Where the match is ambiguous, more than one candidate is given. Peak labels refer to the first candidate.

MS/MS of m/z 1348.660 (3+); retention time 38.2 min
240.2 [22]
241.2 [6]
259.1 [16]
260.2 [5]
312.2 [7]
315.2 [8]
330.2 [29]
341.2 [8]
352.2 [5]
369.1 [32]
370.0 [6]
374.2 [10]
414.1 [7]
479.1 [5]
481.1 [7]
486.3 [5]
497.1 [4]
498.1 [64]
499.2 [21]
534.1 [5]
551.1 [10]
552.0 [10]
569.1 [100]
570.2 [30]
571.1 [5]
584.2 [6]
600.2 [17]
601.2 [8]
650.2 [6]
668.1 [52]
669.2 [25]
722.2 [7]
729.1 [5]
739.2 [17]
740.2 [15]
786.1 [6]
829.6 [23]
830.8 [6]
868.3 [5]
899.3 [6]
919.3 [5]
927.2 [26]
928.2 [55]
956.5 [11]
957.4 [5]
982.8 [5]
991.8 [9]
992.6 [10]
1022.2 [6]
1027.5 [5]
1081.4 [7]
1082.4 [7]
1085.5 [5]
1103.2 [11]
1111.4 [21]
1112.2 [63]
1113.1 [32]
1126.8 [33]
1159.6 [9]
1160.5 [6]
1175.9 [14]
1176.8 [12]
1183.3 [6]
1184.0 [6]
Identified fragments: 374.2 [y3 +NIK], 600.2 [y5 +PE], 956.5 [y8 +ARE], 1085.5 [y9 +E], 829.6 [y14²⁺], 1027.5 [y18²⁺], 1111.4 [y20²⁺ +PA], 1175.9 [y21²⁺ +K], 240.2 [b2 +(pyro)-QQ], 369.1 [b3 +E], 498.1 [b4 +E], 569.1 [b5 +A], 668.1 [b6 +V], 739.2 [b7 +A], 1081.4 [b10 +QDV], 868.3 [y7-NH3], 481.1 [b4-NH3], 551.1 [b5-H2O], 552.0 [b5-NH3], 650.2 [b6-H2O], 722.2 [b7-NH3], 370.0 [b3 iso1], 499.2 [b4 iso1], 570.2 [b5 iso1], 601.2 [y5 iso1], 669.2 [b6 iso1], 957.4 [y8 iso1]
Assignment: (pyro)-QQEEAVAQDVLQEDQKPAAEPVSQQTQEAREPENIK, probability 99%
Mods: cyclisation to pyroglutamate on the N-terminus; Chemical formula: C169H271N49O66; Theoretical neutral mass: 4042.9356 Da; Explained intensity: 54%; Protein match: Spore coat protein O (cotO, O31622); Species: Bacillus subtilis; Measured neutral mass: 4042.958 Da; Order taken from the database: Q1-Q2, Q8-V10, L11-Q15, P17-A18, A19-V22, S23-Q27, A29-E31, P32-E33, N34-K36

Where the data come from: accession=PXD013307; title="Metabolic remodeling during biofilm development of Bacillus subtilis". Organism: Bacillus subtilis subsp. subtilis NCIB 3610 = ATCC 6051 = DSM 10. Experimental condition: strain: NCIB 3610; material: pellicle biofilm cells; time: 32 h. Proteolysis: trypsin. The data were collected using HCD fragmentation. Expect fragment mass errors of up to 0.5 m/z.